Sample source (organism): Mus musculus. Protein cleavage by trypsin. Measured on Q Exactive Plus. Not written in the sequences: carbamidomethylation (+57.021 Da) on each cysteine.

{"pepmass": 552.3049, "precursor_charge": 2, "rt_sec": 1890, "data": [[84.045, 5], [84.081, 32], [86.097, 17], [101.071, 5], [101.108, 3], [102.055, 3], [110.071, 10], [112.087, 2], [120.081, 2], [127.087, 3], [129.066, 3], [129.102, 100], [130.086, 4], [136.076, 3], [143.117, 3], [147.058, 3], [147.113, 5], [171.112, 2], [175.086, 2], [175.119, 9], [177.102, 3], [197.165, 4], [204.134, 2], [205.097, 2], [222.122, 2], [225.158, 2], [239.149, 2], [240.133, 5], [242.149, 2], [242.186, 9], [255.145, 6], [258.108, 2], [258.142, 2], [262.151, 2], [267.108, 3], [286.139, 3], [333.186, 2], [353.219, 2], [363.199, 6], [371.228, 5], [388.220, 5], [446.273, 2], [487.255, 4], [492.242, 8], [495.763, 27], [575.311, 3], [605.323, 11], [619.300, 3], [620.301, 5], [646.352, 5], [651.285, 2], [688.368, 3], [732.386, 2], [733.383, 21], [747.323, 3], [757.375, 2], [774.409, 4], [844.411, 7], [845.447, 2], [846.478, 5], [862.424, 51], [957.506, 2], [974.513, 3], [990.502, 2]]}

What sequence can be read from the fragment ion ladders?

The precursor's neutral mass is 1102.595 Da, given m/z 552.3049 and charge 2+.

y ladder from the C-terminus, baseline water + proton = 19.018:
y1 175.119: +156.101 = R
y2 262.151: +87.032 = S
y3 363.199: +101.048 = T
y4 492.242: +129.043 = E
y5 605.323: +113.081 = L/I
y6 733.383: +128.060 = Q
y7 862.424: +129.041 = E
Subtracting the last y ion from MH+: 241.18 = possibly K + L/I

b-ion series, N-terminus onward, starting at 1.007 (a proton):
b2 242.186: +241.179 = possibly K + L/I
b3 371.228: +129.042 = E

These singly charged ions give only part of the sequence: {241.179}EQLETSR. Each L may be isoleucine.

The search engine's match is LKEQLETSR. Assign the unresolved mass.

241.179: LK, 241.179 by calculation
Total: 1102.598 Da calculated, 1102.595 Da from the precursor.

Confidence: near certain, 99%
Marked peaks: {"y1": 175.12, "y2": 262.15, "y3": 363.20, "y4": 492.24, "y5": 605.32, "y6": 733.38, "y7": 862.42, "y8 2+": 495.76, "b2": 242.19, "b3": 371.23, "y7-H2O": 844.41, "y8-NH3 2+": 487.26, "b2-NH3": 225.16, "b3-H2O": 353.22, "imm. E-H2O": 84.05, "imm. K-NH3": 84.08, "imm. L/I": 86.10, "imm. Q": 101.07, "imm. K": 101.11, "imm. E": 102.06, "imm. R-NH3": 112.09}